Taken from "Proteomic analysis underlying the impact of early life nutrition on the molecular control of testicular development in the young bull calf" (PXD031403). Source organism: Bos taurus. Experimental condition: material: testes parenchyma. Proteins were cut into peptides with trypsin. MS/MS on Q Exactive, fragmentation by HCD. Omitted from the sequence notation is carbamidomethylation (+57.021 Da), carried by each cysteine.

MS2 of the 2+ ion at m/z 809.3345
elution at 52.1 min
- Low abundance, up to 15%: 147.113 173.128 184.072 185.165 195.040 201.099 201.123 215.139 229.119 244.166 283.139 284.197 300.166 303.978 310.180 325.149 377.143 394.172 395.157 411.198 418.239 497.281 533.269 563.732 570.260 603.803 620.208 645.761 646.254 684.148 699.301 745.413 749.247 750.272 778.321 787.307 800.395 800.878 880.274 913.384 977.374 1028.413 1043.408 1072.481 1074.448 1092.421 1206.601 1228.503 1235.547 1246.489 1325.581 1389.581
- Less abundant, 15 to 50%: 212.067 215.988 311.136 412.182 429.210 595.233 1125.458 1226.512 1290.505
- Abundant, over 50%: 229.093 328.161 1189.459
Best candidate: NNVTPDMM(ox)EEMYK (55%); alternatively NNVTPDM(ox)MEEMYK (45%)
Peak labels (best match): {"y1+": 147.113, "VT-CO internal": 173.128, "a2+": 201.099, "VT internal": 201.123, "b2-NH3+": 212.067, "b2+": 229.093, "a3+": 300.166, "y2+": 310.180, "b3-NH3+": 311.136, "b3+": 328.161, "b4-H2O+": 411.198, "b4-NH3+": 412.182, "b4+": 429.210, "y4+": 570.260, "y9++": 595.233, "PDMM(ox)E internal": 620.208, "y10++": 645.761, "y5+": 699.301, "PDMM(ox)EE internal": 749.247, "y7-CH4SO+": 913.384, "y7+": 977.374, "y8-CH4SO+": 1028.413, "y9-CH4SO+": 1125.458, "y9+": 1189.459, "y10-CH4SO+": 1226.512, "y10+": 1290.505, "y11-CH4SO+": 1325.581, "y11+": 1389.581}